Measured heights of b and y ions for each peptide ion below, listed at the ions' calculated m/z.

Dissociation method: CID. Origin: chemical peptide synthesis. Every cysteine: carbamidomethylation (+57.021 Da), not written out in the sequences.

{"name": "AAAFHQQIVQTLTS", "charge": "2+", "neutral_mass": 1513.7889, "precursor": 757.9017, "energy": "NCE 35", "m_z": [421.229,483.761,498.246,547.791,549.288,577.812,598.315,626.305,648.356,651.346,654.857,686.865,705.380,722.383,867.447,889.499,966.516,1017.557,1094.574,1195.622,1308.706], "y": [7,2,5,10,23,2,25,5,17,3,100,4,70,4,32,1,56,1,34,4,7], "annotation": ["y4","b9(2+)","b5","b10(2+)","y5","y10(2+)","b11(2+)","b6","y6","y11(2+)","b12(2+)","y12(2+)","b13(2+)","y13(2+)","b8","y8","b9","y9","b10","b11","b12"]}

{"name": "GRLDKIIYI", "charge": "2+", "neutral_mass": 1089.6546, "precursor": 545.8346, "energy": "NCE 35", "m_z": [214.130,295.165,327.214,342.214,398.756,408.249,442.241,480.287,517.324,570.336,649.428,683.420,796.504,959.567], "y": [2,55,2,5,19,3,18,85,2,11,3,29,100,5], "annotation": ["b2","y2","b3","b6(2+)","b7(2+)","y3","b4","b8(2+)","y8(2+)","b5","y5","b6","b7","b8"]}

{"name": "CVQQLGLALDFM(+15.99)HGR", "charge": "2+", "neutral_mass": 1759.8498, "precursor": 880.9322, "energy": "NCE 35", "m_z": [260.106,369.199,388.165,481.729,516.224,538.271,566.782,623.324,629.308,663.303,686.329,687.353,751.383,765.366,778.330,799.413,800.917,870.450,891.414,962.451,983.534,1075.535,1098.561,1132.557,1245.630,1373.699,1392.665,1501.758,1529.724,1586.745], "y": [1,7,13,1,19,3,1,1,23,53,9,10,14,3,46,21,13,17,29,64,17,19,17,100,29,10,3,6,6,3], "annotation": ["b2","y3","b3","y8(2+)","b4","y9(2+)","y10(2+)","y11(2+)","b5","y5","b6","y12(2+)","y13(2+)","b13(2+)","y6","b7","y14(2+)","b8","y7","y8","b9","y9","b10","y10","b11","y12","b12","y13","b13","b14"]}

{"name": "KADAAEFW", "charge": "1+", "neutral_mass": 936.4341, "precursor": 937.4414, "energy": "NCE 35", "m_z": [315.166,352.166,386.203,457.241,586.283,623.282,733.352,738.309,809.346], "y": [3,3,4,12,39,2,100,1,2], "annotation": ["b3","y2","b4","b5","b6","y5","b7","y6","y7"]}

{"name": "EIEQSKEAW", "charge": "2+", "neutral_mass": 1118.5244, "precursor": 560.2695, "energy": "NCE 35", "m_z": [205.097,243.134,276.134,310.656,372.177,374.685,405.177,439.206,458.225,495.748,500.235,533.272,587.267,620.304,715.362,748.362,844.405,877.405,915.442,990.489], "y": [100,11,25,2,3,9,11,18,14,3,5,28,5,63,5,40,14,42,85,3], "annotation": ["y1","b2","y2","y5(2+)","b3","y6(2+)","y3","y7(2+)","b8(2+)","y8(2+)","b4","y4","b5","y5","b6","y6","b7","y7","b8","y8"]}